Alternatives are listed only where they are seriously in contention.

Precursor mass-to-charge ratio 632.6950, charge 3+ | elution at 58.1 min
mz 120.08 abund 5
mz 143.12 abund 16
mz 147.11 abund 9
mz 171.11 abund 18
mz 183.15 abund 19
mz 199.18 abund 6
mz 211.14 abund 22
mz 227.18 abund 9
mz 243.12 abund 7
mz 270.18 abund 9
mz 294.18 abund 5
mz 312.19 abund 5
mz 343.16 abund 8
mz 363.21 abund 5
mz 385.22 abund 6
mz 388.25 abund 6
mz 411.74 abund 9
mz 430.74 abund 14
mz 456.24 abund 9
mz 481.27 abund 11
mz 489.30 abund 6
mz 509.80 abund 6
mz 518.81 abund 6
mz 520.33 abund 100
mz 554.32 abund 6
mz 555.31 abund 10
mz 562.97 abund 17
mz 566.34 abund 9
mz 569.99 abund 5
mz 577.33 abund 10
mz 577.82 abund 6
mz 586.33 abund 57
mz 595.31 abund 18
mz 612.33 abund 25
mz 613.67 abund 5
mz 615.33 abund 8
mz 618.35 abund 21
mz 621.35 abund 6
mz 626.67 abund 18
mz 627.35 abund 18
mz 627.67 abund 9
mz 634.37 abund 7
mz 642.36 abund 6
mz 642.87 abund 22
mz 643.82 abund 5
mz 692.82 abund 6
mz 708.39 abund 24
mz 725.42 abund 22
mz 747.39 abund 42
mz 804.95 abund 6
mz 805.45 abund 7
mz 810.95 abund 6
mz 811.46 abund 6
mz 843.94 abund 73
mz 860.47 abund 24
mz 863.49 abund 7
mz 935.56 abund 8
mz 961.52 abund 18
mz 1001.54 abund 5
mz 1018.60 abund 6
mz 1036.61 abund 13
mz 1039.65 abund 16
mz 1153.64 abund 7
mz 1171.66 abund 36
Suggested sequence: GLVDNILPLTLEETIQK
Est. probability: 99%
PTMs: none; Matched intensity: 60%
Annotation: a2 (143.12) | y1 (147.11) | b2 (171.11) | int(LP-28) (183.15) | int(IL-28) (199.18) | int(LP) (211.14) | int(IL) (227.18) | b3 (270.18) | int(PLT-18) (294.18) | int(PLT) (312.19) | int(DNI) (343.16) | y3 (388.25) | y7^2 (430.74) | int(DNIL) (456.24) | y8^2 (481.27) | y4 (489.30) | int(PLTLE) (554.32) | y10-18^2 (577.33) | y10-17^2 (577.82) | y10^2 (586.33) | b6-17 (595.31) | b6 (612.33) | y5 (618.35) | y11-17^2 (634.37) | y11^2 (642.87) | b7-17 (708.39) | b7 (725.42) | y6 (747.39) | y14-18^2 (804.95) | b8-17 (805.45) | y7 (860.47) | y15^2 (863.49) | b9 (935.56) | y8 (961.52) | b10-18 (1018.60) | b10 (1036.61) | y10-18 (1153.64) | y10 (1171.66)

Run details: Sample conditions: run type: standard. Peptide fragmentation: HCD. The peptides are synthetic standards.